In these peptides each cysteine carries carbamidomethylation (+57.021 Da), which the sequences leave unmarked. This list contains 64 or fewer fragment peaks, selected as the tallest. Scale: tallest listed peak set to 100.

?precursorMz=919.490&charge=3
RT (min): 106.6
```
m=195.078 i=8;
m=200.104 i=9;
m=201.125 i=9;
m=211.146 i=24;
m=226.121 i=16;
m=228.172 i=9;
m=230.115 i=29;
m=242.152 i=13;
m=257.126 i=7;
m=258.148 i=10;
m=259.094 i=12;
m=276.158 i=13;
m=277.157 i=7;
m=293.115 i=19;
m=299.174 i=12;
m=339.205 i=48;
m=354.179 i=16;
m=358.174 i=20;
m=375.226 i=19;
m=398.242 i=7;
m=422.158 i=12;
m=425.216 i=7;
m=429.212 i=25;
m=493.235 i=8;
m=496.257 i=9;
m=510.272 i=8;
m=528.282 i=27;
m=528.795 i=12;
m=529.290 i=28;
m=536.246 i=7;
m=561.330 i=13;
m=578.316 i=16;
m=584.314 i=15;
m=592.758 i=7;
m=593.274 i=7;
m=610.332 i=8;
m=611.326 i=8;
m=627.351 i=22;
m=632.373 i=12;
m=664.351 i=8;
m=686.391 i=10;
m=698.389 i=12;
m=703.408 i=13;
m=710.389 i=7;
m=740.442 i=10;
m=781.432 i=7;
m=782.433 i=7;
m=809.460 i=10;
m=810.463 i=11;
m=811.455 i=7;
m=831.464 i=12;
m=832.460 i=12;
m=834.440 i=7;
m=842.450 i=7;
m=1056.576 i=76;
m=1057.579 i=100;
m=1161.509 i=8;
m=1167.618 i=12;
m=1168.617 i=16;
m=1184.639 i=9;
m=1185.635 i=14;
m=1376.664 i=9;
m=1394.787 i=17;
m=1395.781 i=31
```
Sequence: TQQAVVISLYEEPIQ(deam)PQQAASVVEK 0.50 / TQQAVVISLYEEPIQPQQAASVVEK isolated at M+1 0.40
The 1 Da shift has two readings: isotope or deamidation.
Peak identities (first sequence): 230.12 [b2]; 258.15 [y2-H2O]; 276.16 [y2]; 299.17 [internal QAV]; 354.18 [internal PQQ]; 358.17 [b3]; 375.23 [y3]; 398.24 [internal QAVV]; 422.16 [internal YEE]; 425.22 [internal PQQA]; 429.21 [b4]; 493.24 [internal SLYE]; 496.26 [internal PQQAA]; 510.27 [b5-H2O]; 528.28 [b5]; 528.80 [y10^2+]; 561.33 [y5]; 584.31 [y11-H2O^2+]; 610.33 [b6-NH3]; 627.35 [b6]; 632.37 [y6]; 698.39 [y13^2+]; 703.41 [y7]; 740.44 [b7]; 809.46 [b8-H2O]; 831.46 [y8]; 832.46 [y8 13C]; 1056.58 [y10]; 1057.58 [y10 13C]; 1167.62 [y11-H2O]; 1168.62 [y11-H2O 13C]; 1185.64 [y11]

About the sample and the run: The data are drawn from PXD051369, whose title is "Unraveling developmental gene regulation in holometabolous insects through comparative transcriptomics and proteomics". The material is from Bombyx mori. Conditions of this sample: material: whole animal; time: egg, freshly laid (white); stage: egg. Enzyme used for proteolysis: trypsin. Fragment spectra were generated by HCD and measured on Orbitrap Exploris 480.